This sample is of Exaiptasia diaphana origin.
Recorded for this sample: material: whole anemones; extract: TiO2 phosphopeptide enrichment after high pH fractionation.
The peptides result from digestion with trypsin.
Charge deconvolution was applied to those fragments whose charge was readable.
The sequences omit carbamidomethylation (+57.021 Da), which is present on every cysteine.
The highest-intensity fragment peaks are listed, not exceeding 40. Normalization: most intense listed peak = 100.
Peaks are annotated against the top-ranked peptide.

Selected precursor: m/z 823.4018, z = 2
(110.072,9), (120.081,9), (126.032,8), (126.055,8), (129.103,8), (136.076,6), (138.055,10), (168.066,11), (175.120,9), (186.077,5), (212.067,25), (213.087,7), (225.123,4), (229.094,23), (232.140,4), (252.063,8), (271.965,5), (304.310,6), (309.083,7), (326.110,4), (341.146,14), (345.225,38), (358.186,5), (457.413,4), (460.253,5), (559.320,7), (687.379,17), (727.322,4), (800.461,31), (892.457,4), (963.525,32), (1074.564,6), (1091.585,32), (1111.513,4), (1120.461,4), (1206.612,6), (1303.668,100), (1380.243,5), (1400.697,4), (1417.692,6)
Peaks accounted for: 175.120 y1 +R; 232.140 y2 +G; 345.225 y3 +L; 460.253 y4 +D; 559.320 y5 +V; 687.379 y6 +Q; 800.461 y7 +L; 963.525 y8 +Y; 1091.585 y9 +Q; 1206.612 y10 +D; 1303.668 y11 +P; 229.094 b2 +NN; 1074.564 y9-NH3; 212.067 b2-NH3; 326.110 b3-NH3; 213.087 internal PD; 341.146 internal PDQ; 136.076 imm Y
Peptide candidates:
1. NNNPDQYLQVDLGR - almost certain
Modifications: none | Molecular formula: C69H108N22O25 | Error: +2.1 ppm | Intensity explained: 73% | Cleavages seen: 12 of 13 | Protein: F5/8 type C domain-containing protein (A0A913YAD9) | Protein positions: 598-611 | Protein's organism: Exaiptasia diaphana